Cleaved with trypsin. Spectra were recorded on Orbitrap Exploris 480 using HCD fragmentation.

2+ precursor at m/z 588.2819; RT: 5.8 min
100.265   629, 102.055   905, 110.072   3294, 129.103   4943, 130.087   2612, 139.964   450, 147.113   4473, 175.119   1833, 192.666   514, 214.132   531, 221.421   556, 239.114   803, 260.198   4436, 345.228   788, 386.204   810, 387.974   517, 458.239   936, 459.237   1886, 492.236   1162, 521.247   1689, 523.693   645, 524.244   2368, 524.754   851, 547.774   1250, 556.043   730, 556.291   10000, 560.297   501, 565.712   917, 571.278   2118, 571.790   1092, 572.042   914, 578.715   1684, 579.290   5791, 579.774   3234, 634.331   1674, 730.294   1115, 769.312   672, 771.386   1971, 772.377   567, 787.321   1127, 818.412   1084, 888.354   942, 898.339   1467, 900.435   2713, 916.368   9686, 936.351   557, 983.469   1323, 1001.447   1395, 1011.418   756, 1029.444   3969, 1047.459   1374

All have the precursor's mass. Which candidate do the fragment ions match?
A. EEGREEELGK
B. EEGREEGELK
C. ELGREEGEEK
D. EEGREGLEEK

Pick B, EEGREEGELK.

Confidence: firm, 98%
Fragment matches:
147.11,y1
260.20,y2
459.24,y8^2+
730.29,b6
787.32,b7
916.37,b8
1029.44,b9
129.10,y1-H2O
130.09,y1-NH3
900.44,y8-NH3
769.31,b7-H2O
898.34,b8-H2O
1011.42,b9-H2O
102.06,a1
1001.45,a9
579.77,prec-NH3^2+